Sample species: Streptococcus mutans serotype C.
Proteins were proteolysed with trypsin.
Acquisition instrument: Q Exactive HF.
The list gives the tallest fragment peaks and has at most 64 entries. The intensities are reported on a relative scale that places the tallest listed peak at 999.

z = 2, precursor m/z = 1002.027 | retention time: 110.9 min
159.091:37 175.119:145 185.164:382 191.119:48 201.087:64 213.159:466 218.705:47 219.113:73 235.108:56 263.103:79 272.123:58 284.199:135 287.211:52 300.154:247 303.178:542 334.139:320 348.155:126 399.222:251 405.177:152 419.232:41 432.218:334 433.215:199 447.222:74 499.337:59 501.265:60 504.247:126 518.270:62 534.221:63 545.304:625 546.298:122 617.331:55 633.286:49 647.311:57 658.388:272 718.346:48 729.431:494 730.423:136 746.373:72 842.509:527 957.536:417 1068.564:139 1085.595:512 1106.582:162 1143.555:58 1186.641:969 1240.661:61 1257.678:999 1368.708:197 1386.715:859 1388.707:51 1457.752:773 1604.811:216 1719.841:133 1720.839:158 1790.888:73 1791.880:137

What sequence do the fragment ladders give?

The precursor's neutral mass is 2002.039 Da, given m/z 1002.027 and charge 2+.

With water plus a proton (19.018) as the starting point, the y ladder from the C-terminus reads:
y1 175.119: +156.101 = R
y2 303.178: +128.059 = Q
y3 432.218: +129.040 = E
y4 545.304: +113.086 = L/I
y5 658.388: +113.084 = L/I
y6 729.431: +71.043 = A
y7 842.509: +113.078 = L/I
y8 957.536: +115.027 = D
y9 1085.595: +128.059 = Q
y10 1186.641: +101.046 = T
y11 1257.678: +71.037 = A
y12 1386.715: +129.037 = E
y13 1457.752: +71.037 = A
y14 1604.811: +147.059 = F
y15 1719.841: +115.030 = D
y16 1790.888: +71.047 = A
From the final y ion to the full peptide (MH+): 212.16 = a gap that could be L/I + V

From the N-terminus, the b series, with one proton (1.007) as its origin:
b2 213.159: +212.152 = a gap that could be L/I + V
b3 284.199: +71.040 = A
b4 399.222: +115.023 = D
b5 546.298: +147.076 = F
b6 617.331: +71.033 = A
b7 746.373: +129.042 = E

Combined: <212.152>ADFAEATQDLALLEQR. These steps give only the mass of each gap. I and L are not distinguished.

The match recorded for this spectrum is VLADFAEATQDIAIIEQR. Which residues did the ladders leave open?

VL accounts for the 212.152 gap (calc. 212.152).
The whole peptide comes to 2002.037 Da, against 2002.039 measured.

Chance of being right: 0.99
Assignments:
* 175.119 = y1
* 185.164 = a2
* 191.119 = FA-CO internal
* 201.087 = AE internal
* 213.159 = b2
* 219.113 = FA internal
* 235.108 = DF-CO internal
* 263.103 = DF internal
* 272.123 = AEA internal
* 284.199 = b3
* 300.154 = LAD internal
* 303.178 = y2
* 334.139 = ADF internal
* 348.155 = FAE internal
* 399.222 = b4
* 405.177 = ADFA internal
* 432.218 = y3
* 447.222 = LADF internal
* 545.304 = y4
* 546.298 = b5
* 617.331 = b6
* 658.388 = y5
* 729.431 = y6
* 746.373 = b7
* 842.509 = y7
* 957.536 = y8
* 1068.564 = y9-NH3
* 1085.595 = y9
* 1186.641 = y10
* 1240.661 = y11-NH3
* 1257.678 = y11
* 1368.708 = y12-H2O
* 1386.715 = y12
* 1457.752 = y13
* 1604.811 = y14
* 1719.841 = y15
* 1720.839 = y15 M+1
* 1790.888 = y16
* 1791.880 = y16 M+1